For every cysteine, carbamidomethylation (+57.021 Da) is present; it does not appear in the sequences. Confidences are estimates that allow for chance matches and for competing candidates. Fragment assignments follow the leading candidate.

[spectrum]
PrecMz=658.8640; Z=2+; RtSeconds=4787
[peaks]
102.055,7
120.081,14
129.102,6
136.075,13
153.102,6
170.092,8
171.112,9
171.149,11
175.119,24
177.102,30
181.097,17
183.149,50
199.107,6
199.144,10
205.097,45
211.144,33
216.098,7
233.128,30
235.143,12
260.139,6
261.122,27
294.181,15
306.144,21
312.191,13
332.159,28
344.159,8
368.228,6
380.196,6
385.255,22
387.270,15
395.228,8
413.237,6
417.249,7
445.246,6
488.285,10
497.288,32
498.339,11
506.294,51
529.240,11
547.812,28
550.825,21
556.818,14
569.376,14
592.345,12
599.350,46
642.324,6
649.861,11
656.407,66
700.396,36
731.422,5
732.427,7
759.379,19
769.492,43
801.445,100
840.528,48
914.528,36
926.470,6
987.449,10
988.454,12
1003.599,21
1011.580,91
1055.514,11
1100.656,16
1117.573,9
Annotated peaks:
801.45  y7
1011.58  y9
506.29  y9^2+
183.15  int PL-CO
599.35  y5
205.10  b2
914.53  y8
700.40  y6
211.14  int PL
497.29  y9-H2O^2+
177.10  a2
547.81  y10-H2O^2+
175.12  y1
306.14  b3
181.10  int TP-H2O
294.18  int TPL-H2O
387.27  y3
556.82  y10^2+
120.08  Imm-F
312.19  int TPL
649.86  p-H2O^2+
171.11  int TP-CO
199.11  int TP
413.24  int TPLT
First choice: GFTPLTTPDLVR
Chance of being right: 99%
Formula: C60H97N15O18 | Intensity explained: 56% | Bonds covered: 8 of 11 | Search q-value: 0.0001 | Neutral mass: 1315.713 Da

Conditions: The sample derives from Marchantia polymorpha. Sample details: run type: fraction series; material: thallus with rhizoids; pooled conditions: Tak-1, Tak-2, Mpfer-1, Mpmri-1; extract: strong cation exchange fractionation; fraction: SCX fraction 7. The digest was prepared with trypsin. Note that the data were acquired on Q Exactive Plus with HCD fragmentation.